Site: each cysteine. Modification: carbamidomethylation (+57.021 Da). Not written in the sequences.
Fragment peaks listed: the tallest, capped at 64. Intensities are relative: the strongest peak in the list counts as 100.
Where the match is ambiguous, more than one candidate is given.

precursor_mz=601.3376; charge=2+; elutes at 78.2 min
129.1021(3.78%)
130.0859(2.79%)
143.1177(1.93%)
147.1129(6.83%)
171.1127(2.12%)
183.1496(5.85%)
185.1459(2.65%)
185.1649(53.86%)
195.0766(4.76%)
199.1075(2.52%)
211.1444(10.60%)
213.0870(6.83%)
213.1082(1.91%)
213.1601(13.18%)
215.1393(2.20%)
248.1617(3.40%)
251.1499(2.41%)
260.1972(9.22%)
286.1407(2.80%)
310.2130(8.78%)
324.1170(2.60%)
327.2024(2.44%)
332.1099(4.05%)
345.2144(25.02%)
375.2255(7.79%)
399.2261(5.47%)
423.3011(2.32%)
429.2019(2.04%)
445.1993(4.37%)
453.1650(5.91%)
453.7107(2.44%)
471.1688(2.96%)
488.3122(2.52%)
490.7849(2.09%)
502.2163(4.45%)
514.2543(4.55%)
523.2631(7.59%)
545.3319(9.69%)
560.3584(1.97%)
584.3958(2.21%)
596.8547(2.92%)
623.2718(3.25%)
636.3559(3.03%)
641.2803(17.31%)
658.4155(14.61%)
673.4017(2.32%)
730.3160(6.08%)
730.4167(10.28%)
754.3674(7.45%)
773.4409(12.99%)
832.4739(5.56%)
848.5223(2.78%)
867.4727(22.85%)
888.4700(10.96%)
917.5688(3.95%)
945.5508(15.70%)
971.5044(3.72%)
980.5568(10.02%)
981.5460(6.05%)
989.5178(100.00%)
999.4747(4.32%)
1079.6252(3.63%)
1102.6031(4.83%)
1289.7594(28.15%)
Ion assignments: y9 (989.5178); a2 (185.1649); y6 (658.4155); b2 (213.1601); y7 (773.4409); y8 (888.4700); y5 (545.3319); y2 (260.1972); y3 (375.2255); y1 (147.1129); internal-DLGL (399.2261); y10 (1102.6031); internal-TDD (332.1099); y1-H2O (129.1021); y9-H2O (971.5044); internal-DLG (286.1407); y1-NH3 (130.0859); y4 (488.3122); internal-IT (215.1393); internal-LG (171.1127); internal-LG-CO (143.1177)
Candidates: {"VITDDLGLDLK": "near certain"}
Mods: none
Molecular formula: C53H92N12O19
Calculated monoisotopic mass: 1200.6602 Da
Mass error: +0.4 ppm
Intensity explained: 50%
Backbone bonds with an ion: 10 of 10
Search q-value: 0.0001

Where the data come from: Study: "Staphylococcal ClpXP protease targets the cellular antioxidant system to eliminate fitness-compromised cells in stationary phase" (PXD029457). Taxon: Staphylococcus aureus. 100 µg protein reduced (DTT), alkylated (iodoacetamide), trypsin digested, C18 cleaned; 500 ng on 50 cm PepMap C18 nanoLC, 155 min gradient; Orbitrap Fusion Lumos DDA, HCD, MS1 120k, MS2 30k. Cleaved with trypsin. Acquisition was done on Orbitrap Fusion Lumos.